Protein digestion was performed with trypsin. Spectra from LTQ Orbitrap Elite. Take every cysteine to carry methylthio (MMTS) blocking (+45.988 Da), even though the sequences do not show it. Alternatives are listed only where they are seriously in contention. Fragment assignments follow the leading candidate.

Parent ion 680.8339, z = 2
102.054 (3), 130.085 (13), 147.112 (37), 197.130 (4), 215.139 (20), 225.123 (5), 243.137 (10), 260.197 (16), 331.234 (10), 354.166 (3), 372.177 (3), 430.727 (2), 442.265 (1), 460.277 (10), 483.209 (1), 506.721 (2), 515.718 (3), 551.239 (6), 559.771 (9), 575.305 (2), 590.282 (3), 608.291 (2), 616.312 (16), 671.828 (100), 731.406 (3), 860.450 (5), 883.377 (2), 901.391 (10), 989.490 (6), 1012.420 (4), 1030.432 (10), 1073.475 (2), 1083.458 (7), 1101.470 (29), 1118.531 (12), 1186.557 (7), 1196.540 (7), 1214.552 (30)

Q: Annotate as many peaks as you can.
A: y1 +K 147.112, y2 +L 260.197, y3 +A 331.234, y4 +E 460.277, y5 +D 575.305, y6 +R 731.406, y7 +E 860.450, y7++ 430.727, y8 +E 989.490, y9 +E 1118.531, y9++ 559.771, y10++ +L 616.312, b2 +EL 243.137, b3 +E 372.177, b7 901.391, b8 +E 1030.432, b8++ 515.718, b9 +A 1101.470, b9++ 551.239, b10 +L 1214.552, y1-NH3 130.085, y4-H2O 442.265, b2-H2O 225.123, b3-H2O 354.166, b4-H2O 483.209, b7-H2O 883.377, b8-H2O 1012.420, b9-H2O 1083.458, b10-H2O 1196.540, a1 102.054, a2 215.139, a9 1073.475, a10 1186.557, parent-H2O++ 671.828

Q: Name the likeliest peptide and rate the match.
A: ELEEERDEALK
Probability correct: 99%

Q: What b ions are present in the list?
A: b2, b3, b7, b8, b9 and b10.

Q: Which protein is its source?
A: Ldh_1_C domain-containing protein (A0A183G8Q9), residues 102 to 112; the same sequence is also encoded elsewhere (other genes: 1).

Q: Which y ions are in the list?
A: y1, y2, y3, y4, y5, y6, y7, y8, y9 and y10.